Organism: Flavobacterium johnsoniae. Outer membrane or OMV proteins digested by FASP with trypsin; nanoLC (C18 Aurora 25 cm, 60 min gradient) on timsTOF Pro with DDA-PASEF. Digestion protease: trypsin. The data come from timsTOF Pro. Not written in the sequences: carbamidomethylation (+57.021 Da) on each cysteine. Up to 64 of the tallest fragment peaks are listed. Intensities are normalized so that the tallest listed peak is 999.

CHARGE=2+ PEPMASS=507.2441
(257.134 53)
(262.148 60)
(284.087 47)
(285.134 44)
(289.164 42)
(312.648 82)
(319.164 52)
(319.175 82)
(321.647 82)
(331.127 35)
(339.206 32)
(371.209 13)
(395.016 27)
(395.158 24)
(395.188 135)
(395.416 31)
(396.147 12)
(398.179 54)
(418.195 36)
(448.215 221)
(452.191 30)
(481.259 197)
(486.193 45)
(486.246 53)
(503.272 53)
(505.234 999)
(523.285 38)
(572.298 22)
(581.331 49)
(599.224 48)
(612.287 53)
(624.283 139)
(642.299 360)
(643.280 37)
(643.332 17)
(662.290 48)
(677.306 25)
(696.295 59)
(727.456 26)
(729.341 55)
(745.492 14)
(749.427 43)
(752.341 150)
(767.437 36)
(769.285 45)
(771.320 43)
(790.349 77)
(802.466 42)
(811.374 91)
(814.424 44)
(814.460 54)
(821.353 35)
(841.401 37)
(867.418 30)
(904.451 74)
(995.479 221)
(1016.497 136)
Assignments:
m/z 262.148: y2+ +SR
m/z 319.175: y3+ +G
m/z 448.215: y4+ +E
m/z 505.234: y5+ +G
m/z 642.299: y6+ +H
m/z 321.647: y6++
m/z 395.188: y7++ +F
m/z 752.341: b7+
m/z 624.283: y6-H2O+
m/z 312.648: y6-H2O++
m/z 677.306: b6-H2O+
m/z 821.353: b8-H2O+
m/z 285.134: internal-FH
m/z 331.127: internal-GEGS
Possible identities:
1. [Gln->pyro-Glu]-QLFHGEGSR (confidence 0.99)
Calculated mass: 1012.4726 Da; Error: +1.0 ppm; Share of listed intensity explained: 52%; Cleavages seen: 6 of 8; Protein: Penicillin-binding protein 1A (mrcA, Q8KRN9); Position in protein: 139-147; Protein's organism: Flavobacterium johnsoniae; Stretches of unproven order: Q1-L2, S8-R9